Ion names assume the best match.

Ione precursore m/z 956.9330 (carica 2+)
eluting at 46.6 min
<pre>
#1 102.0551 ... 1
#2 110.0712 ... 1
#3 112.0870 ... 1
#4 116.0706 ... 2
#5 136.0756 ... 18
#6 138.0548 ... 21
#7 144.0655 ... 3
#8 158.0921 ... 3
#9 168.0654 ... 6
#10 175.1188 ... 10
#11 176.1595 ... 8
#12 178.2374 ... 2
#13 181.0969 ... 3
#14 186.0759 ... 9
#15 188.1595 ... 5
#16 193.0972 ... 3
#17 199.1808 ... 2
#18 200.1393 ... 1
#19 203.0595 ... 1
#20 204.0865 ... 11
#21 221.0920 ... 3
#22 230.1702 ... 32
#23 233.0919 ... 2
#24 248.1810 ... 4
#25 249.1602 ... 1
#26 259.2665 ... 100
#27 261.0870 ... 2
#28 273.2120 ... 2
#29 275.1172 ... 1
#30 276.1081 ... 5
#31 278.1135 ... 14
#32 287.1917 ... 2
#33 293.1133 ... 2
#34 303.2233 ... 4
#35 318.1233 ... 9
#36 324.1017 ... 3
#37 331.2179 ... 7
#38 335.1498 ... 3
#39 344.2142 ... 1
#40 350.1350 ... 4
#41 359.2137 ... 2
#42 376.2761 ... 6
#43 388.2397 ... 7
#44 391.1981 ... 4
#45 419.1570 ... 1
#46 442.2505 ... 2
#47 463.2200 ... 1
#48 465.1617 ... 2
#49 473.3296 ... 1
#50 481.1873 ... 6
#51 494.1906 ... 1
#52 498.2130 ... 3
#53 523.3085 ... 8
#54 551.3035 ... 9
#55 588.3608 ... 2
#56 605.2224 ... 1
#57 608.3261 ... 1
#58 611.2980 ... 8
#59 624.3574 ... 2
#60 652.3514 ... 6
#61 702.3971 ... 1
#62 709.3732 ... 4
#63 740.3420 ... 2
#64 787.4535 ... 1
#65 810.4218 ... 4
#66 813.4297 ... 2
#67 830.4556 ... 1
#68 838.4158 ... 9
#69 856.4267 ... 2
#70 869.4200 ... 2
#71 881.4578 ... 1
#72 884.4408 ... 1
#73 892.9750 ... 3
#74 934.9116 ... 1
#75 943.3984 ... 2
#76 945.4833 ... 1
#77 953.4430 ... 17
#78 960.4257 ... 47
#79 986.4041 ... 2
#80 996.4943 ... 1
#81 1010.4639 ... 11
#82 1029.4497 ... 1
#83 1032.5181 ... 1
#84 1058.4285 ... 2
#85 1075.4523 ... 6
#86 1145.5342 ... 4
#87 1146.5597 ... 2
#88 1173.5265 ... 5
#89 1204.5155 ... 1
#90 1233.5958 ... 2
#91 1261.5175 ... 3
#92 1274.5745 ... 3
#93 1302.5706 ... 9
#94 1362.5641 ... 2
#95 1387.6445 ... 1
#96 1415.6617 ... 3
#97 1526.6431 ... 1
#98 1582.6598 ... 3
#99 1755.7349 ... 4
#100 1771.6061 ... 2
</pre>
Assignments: {"175.1188": "y1+ +R", "335.1498": "y2+ +C[Carbamidomethyl]", "498.2130": "y3+ +Y", "611.2980": "y4+ +I", "740.3420": "y5+ +E", "960.4257": "y7+ +GY", "1075.4523": "y8+ +D", "1261.5175": "y10+ +GE", "1362.5641": "y11+ +T", "1582.6598": "y13+ +GY", "331.2179": "b1+ +[TMT6plex]-T", "388.2397": "b2+ +G", "551.3035": "b3+ +Y", "652.3514": "b4+ +T", "709.3732": "b5+ +G", "838.4158": "b6+ +E", "953.4430": "b7+ +D", "1010.4639": "b8+ +G", "1173.5265": "b9+ +Y", "1302.5706": "b10+ +E", "1415.6617": "b11+ +I", "158.0921": "y1-NH3+", "318.1233": "y2-NH3+", "481.1873": "y3-NH3+", "943.3984": "y7-NH3+", "1058.4285": "y8-NH3+", "303.2233": "a1+", "523.3085": "a3+", "624.3574": "a4+", "810.4218": "a6+", "1145.5342": "a9+", "1274.5745": "a10+", "193.0972": "internal-GY-CO", "221.0920": "internal-GY", "293.1133": "internal-YE", "324.1017": "internal-YC[Carbamidomethyl]", "350.1350": "internal-GYE", "463.2200": "internal-GYEI", "465.1617": "internal-EDGY", "102.0551": "imm(E)", "112.0870": "imm(R-NH3)", "136.0756": "imm(Y)", "230.1702": "cleaved tag"}
Putative IDs:
  [TMT6plex]-TGYTGEDGYEIYC[Carbamidomethyl]R - 99%
Modified residues: a TMT 6/10/11-plex tag on the N-terminus and carbamidomethylation on C13 | Molecular formula: C80[13C]4H122N19[15N]O29S | Matched intensity: 52% | Backbone bonds with an ion: 13 of 13 | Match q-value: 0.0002 | Species: Bacillus subtilis | Residues the ladder does not order: none

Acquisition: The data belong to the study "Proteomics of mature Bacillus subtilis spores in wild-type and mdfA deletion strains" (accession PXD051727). Organism of origin: Bacillus subtilis PY79. Recorded for this sample: strain: PY79; material: mature spores; extract: high pH reversed-phase peptide fraction; fraction: 2. The protease used was trypsin. The experiment used Orbitrap Fusion as its mass spectrometer.